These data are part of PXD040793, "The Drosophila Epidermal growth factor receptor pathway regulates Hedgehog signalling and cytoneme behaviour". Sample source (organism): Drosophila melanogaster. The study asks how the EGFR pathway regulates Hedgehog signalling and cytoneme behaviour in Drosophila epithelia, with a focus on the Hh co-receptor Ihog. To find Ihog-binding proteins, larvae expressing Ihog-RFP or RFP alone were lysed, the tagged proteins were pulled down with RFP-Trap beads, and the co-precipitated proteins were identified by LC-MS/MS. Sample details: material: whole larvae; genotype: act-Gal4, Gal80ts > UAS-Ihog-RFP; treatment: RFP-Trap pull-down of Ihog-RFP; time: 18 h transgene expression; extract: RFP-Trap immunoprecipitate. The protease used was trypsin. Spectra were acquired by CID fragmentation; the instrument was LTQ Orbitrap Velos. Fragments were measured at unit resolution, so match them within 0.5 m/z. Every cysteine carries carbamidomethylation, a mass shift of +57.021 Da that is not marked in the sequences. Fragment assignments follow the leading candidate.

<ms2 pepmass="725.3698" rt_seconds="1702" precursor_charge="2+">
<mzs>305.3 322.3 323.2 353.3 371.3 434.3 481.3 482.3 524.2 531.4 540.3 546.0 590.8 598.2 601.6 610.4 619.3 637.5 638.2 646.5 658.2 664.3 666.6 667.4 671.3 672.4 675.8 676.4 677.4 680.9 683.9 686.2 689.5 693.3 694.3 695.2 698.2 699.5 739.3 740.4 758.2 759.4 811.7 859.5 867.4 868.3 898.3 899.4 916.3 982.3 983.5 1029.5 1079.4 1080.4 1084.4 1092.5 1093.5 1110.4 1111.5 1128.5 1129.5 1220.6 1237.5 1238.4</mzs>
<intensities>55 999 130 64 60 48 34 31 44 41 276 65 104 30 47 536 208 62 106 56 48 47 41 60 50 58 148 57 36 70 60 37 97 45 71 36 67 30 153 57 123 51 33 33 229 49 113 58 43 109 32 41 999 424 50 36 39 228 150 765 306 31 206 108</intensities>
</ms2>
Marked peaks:
322.3 y2
434.3 y7^2
524.2 y4
540.3 y9^2
590.8 y10^2
610.4 y11-18^2
619.3 y11^2
638.2 y5
675.8 y12^2
693.3 b7-18
694.3 b7-17
695.2 b7-17 M+1
739.3 y6
740.4 y6 M+1
867.4 y7
868.3 y7 M+1
898.3 a9
982.3 y8
983.5 y8 M+1
1079.4 y9
1080.4 y9 M+1
1110.4 b11-18
1111.5 b11-18 M+1
1128.5 b11
1129.5 b11 M+1
1220.6 y11-17
1237.5 y11
1238.4 y11 M+1
Proposed peptides:
- VIGTPDKTNSDFR (99%)
PTMs: none
Theoretical neutral mass: 1448.7260 Da
Bond coverage: 10 of 12
Taxon: Drosophila melanogaster